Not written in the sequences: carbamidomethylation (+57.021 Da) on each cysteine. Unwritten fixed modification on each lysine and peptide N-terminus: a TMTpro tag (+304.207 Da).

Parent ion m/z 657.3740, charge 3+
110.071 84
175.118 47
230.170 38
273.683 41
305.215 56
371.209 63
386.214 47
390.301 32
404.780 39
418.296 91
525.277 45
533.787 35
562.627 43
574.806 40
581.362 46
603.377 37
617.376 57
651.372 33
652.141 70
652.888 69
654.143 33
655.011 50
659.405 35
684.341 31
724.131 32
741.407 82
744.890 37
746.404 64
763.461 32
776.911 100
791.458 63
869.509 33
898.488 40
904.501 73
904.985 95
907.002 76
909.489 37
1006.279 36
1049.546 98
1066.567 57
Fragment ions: y14^2 = 776.911, y9-NH3 = 1049.546, b1 = 418.296, y6 = 741.407, b5 = 791.458, y6^2 = 371.209, y9 = 1066.567, tag ion = 305.215, y3 = 386.214, y1 = 175.118, y9-NH3^2 = 525.277, b14^2 = 898.488, b3 = 603.377, y9^2 = 533.787, parent-H2O^3 = 651.372, a5 = 763.461, a1 = 390.301
Putative peptide: IQGSTIPIN[+0.9840]QARPNR 98%
Elemental formula: C78[13C]7H145N25[15N]2O26; Calculated monoisotopic mass: 1969.1030 Da; Mass error: -1.4 ppm; Explained intensity: 45%; Backbone bonds with an ion: 7 of 14; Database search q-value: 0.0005; Measured neutral mass: 1969.100 Da

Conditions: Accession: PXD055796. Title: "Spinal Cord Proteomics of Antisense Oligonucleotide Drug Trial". Sampled organism(s): Homo sapiens. Experimental condition: run type: fraction series; material: spinal cord tissue; extract: high-pH reversed-phase peptide fraction; fraction: 87. Peptides were generated by digestion with trypsin. The spectra come from Orbitrap Astral, and fragmentation was by HCD.